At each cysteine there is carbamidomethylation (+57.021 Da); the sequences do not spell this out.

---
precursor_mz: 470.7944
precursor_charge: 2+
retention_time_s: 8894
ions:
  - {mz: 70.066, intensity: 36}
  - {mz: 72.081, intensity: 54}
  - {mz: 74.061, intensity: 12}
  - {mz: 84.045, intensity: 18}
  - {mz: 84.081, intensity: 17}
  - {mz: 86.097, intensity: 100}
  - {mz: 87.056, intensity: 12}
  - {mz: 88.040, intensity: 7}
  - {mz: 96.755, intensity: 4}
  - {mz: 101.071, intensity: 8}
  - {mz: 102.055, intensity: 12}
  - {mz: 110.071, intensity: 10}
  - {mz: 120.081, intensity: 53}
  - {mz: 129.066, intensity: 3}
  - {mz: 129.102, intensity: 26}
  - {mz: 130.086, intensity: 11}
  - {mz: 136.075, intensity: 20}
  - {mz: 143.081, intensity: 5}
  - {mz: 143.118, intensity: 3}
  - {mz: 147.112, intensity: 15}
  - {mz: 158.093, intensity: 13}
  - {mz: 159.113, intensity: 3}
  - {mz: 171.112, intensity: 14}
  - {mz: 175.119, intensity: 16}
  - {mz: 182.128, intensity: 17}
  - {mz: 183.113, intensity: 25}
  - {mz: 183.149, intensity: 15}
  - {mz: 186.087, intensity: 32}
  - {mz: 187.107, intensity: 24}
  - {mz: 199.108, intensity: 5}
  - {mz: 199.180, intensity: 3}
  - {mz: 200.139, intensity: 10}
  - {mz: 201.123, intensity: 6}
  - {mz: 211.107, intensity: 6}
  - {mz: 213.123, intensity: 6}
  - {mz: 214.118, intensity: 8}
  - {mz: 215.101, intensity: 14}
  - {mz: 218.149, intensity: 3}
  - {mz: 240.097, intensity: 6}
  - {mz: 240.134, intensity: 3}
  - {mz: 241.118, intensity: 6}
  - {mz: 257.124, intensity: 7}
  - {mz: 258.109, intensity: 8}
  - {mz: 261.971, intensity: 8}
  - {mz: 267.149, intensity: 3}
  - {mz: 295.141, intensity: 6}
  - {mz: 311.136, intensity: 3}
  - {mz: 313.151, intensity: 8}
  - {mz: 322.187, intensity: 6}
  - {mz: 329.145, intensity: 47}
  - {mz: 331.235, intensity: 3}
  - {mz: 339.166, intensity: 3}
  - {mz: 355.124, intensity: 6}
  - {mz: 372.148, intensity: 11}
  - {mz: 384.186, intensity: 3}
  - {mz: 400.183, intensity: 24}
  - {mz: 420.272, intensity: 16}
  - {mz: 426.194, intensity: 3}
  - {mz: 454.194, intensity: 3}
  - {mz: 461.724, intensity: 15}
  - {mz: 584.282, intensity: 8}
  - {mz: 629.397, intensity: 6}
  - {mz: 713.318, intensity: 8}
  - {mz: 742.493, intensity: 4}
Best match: TPINALLAK, 99%
Modified residues: none | Calculated mass: 939.5753 Da | Error: -1.1 ppm | Matched intensity: 34% | Backbone bonds with an ion: 6 of 8 | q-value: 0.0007 | Measured neutral mass: 939.574 Da
Fragment annotation: 70.066 is imm(P); 74.061 is a1; 84.081 is imm(K-NH3); 86.097 is imm(L/I); 87.056 is imm(N); 129.102 is y1-H2O; 130.086 is y1-NH3; 147.112 is y1; 171.112 is a2; 199.108 is b2; 200.139 is y2-H2O; 201.123 is y2-NH3; 218.149 is y2; 331.235 is y3; 420.272 is y8++; 629.397 is y6; 742.493 is y7

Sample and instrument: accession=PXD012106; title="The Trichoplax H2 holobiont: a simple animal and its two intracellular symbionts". The analysed material came from Trichoplax sp. H2. Sample details: material: whole animals. Digestion: trypsin. Tandem mass spectra were obtained on Q Exactive by means of HCD fragmentation.